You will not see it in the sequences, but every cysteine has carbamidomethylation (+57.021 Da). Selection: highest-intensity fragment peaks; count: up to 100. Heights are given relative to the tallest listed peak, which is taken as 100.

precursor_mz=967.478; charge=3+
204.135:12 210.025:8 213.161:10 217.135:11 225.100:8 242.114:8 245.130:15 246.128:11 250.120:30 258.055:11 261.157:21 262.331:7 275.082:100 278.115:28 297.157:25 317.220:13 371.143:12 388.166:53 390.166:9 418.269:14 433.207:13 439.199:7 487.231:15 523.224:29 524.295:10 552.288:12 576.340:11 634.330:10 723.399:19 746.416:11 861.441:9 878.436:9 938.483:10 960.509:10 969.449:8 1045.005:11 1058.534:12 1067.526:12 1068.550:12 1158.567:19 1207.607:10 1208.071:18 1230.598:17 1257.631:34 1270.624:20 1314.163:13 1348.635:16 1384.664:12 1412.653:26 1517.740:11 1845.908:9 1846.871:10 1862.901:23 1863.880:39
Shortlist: {"NCIVVIDSHPFTTWYENTFGTTLGK": 0.90}
Mods: only the fixed ones; Elemental formula: C132H194N32O40S; Calculated monoisotopic mass: 2899.3851 Da; Matched intensity: 39%; Bonds covered: 13 of 24; Precursor neutral mass: 2899.412 Da; Order taken from the database: N1-C2, V5-H9, P10-T12, T13-W14, N17-T18, G20-T21, G24-K25
Annotation:
204.135 y2
317.220 y3
418.269 y4
576.340 y6
723.399 y7
938.483 y9
1067.526 y10
1230.598 y11
1517.740 y13
1862.901 y16
1207.607 y21²⁺
275.082 b2
388.166 b3
487.231 b4
1384.664 y24-H2O²⁺
258.055 b2-NH3
371.143 b3-NH3

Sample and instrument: Sample details: organism: Plasmodium falciparum; strain: NF54; extract: streptavidin pull-down of biotinylated proteins; method: nanoLC-MS/MS Orbitrap Exploris 480 DDA positive mode. The protease used was trypsin. For these spectra the fragmentation method was HCD.